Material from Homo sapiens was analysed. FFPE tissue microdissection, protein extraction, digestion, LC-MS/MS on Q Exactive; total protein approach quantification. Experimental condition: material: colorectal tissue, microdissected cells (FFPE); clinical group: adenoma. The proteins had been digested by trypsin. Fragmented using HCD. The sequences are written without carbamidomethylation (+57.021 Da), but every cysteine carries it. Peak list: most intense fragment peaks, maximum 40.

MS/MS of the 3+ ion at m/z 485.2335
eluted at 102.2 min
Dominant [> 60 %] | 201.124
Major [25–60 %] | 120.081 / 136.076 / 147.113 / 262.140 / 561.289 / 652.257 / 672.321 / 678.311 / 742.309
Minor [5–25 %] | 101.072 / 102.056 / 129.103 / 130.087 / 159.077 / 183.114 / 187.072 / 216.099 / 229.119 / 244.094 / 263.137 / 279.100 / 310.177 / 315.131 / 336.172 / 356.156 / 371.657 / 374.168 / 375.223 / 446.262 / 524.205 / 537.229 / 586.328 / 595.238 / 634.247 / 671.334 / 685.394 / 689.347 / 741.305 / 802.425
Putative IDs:
  TGSQYDIQDAIDK | confident
Theoretical neutral mass: 1452.6733 Da; Order taken from the database: T1-G2, S3-Q4
Ion assignments: 101.07 -> imm(Q), 129.10 -> y1-H2O, 130.09 -> y1-NH3, 136.08 -> imm(Y), 147.11 -> y1, 159.08 -> b2, 187.07 -> DA internal, 201.12 -> DI-CO internal, 216.10 -> SQ internal, 229.12 -> DI internal, 244.09 -> QD internal, 262.14 -> y2, 279.10 -> YD internal, 315.13 -> QDA internal, 336.17 -> y6-H2O++, 356.16 -> b4-H2O, 374.17 -> b4, 375.22 -> y3, 446.26 -> y4, 537.23 -> b5, 561.29 -> y5, 634.25 -> b6-H2O, 652.26 -> b6, 671.33 -> y6-H2O, 672.32 -> y6-NH3, 689.35 -> y6, 802.43 -> y7